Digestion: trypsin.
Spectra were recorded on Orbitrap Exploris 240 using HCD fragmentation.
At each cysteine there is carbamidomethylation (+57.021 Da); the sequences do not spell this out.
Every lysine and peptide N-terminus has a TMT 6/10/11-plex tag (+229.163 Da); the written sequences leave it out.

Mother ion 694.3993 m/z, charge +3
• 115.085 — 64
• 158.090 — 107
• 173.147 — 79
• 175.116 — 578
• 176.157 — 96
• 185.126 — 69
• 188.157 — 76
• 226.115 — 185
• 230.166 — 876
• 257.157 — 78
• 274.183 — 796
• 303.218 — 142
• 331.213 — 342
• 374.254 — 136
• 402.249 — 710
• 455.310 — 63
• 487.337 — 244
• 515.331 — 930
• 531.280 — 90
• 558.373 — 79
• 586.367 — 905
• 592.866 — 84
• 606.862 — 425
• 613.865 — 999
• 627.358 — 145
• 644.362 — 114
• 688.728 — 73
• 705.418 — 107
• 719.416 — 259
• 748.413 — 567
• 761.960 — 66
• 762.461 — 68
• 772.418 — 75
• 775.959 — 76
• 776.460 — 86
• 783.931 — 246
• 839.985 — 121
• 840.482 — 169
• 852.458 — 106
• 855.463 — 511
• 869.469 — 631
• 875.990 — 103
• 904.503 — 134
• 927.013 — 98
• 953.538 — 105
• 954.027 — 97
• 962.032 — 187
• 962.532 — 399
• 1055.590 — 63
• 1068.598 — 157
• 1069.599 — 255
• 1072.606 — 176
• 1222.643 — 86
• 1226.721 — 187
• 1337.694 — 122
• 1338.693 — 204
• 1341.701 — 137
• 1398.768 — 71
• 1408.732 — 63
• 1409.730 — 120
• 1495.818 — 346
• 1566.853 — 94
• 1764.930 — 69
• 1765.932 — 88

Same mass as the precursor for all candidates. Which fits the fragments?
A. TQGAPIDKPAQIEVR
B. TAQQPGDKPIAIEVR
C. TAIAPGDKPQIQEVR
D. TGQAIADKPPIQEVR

Select C (TAIAPGDKPQIQEVR).

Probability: 0.99
Interpreted peaks:
y1-NH3	158.090
y1	175.116
int(AI)	185.126
int(PQ)	226.115
cleaved tag	230.166
y2-NH3	257.157
y2	274.183
a1	303.218
b1	331.213
a2	374.254
b2	402.249
int(KP)	455.310
a3	487.337
b3	515.331
y4	531.280
a4	558.373
b4	586.367
b8++	606.862
y8++	613.865
int(PGDK)	627.358
y5	644.362
prec-NH3+++	688.728
b10++	719.416
y11++	748.413
y6	772.418
b11++	775.959
b11++ iso1	776.460
y12++	783.931
b12++	839.985
b12++ iso1	840.482
b7	855.463
y7	869.469
y14++	875.990
b13++	904.503
y8	1226.721
y10	1398.768
y11	1495.818
y12	1566.853